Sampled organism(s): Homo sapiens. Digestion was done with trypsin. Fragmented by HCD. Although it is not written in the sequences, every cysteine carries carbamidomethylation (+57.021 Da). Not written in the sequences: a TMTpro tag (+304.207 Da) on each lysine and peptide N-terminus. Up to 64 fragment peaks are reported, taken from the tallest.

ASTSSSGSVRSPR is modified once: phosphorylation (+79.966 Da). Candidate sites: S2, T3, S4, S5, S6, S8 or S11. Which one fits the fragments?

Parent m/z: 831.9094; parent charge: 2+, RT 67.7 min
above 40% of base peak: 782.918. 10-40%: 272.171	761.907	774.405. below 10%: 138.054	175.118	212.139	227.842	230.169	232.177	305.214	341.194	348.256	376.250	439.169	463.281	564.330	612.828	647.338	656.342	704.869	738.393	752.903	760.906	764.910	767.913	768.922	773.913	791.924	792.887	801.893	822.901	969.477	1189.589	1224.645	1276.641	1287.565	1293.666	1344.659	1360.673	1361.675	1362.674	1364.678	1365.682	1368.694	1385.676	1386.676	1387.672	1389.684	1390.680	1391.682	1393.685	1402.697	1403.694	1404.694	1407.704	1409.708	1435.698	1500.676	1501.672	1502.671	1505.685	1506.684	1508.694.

The modification is on S11: ASTSSSGSVRS[+79.9663]PR. The evidence from b(10)++ at 612.828, b(8)+ at 969.477 and b(10)+ at 1224.645 fits S11 and not S8. It is S11, and not S6, that fits b(10)++ at 612.828, b(8)+ at 969.477 and b(10)+ at 1224.645. What is seen for b(5)+ at 738.393, b(8)+ at 969.477 and b(10)+ at 1224.645 fits S11 and does not fit S5.

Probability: 99%
Peak assignments: y(1)+ (175.118), y(2)+ (272.171), y(3)+ (439.169), y(12)+ (1287.565), b(1)+ (376.250), b(2)+ (463.281), b(3)+ (564.330), b(5)+ (738.393), b(8)+ (969.477), b(10)+ (1224.645), b(10)++ (612.828), y(3)-H3PO4+ (341.194), y(12)-H3PO4+ (1189.589), b(11)-H3PO4+ (1293.666), b(11)-H3PO4++ (647.338), a(1)+ (348.256), prec-H3PO4++ (782.918), prec-H2O++ (822.901), whole tag (305.214)